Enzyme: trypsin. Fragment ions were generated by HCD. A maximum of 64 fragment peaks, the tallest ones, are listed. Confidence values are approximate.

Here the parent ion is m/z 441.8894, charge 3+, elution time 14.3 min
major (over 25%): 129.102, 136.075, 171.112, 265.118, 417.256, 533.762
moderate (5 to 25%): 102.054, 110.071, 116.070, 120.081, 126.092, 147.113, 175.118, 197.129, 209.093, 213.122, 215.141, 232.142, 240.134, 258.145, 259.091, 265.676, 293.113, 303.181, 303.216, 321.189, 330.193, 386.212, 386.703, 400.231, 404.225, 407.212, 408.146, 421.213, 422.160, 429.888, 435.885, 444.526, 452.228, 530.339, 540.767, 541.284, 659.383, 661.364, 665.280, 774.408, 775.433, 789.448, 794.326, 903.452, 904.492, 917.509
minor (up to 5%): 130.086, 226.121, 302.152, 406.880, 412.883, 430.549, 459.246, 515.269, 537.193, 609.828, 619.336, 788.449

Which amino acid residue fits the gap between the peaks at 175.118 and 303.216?
Between the peaks lies a gap of 128.098, matching lysine (K), for which the residue mass is 128.095.

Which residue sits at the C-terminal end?
R (arginine).

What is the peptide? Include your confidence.
(+42.01)-SKYEDEINKR, 99%

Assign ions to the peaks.
  102.054 a1
  136.075 Y immonium
  175.118 y1
  240.134 b2-H2O
  258.145 b2
  265.118 int YE-CO
  265.676 y4^2
  293.113 int YE
  303.216 y2
  321.189 y5-H2O^2
  330.193 y5^2
  400.231 y3-NH3
  417.256 y3
  421.213 b3
  435.885 precursor-H2O^3
  452.228 y7^2
  530.339 y4
  533.762 y8^2
  659.383 y5
  665.280 b5
  774.408 y6
  794.326 b6
  903.452 y7

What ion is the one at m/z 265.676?
m/z 265.676 corresponds to y4^2, i.e. the last 4 residues (INKR), charge 2+.

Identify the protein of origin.
Keratin, type II cytoskeletal 1b (KRT77, Q7Z794), residues 252 to 261.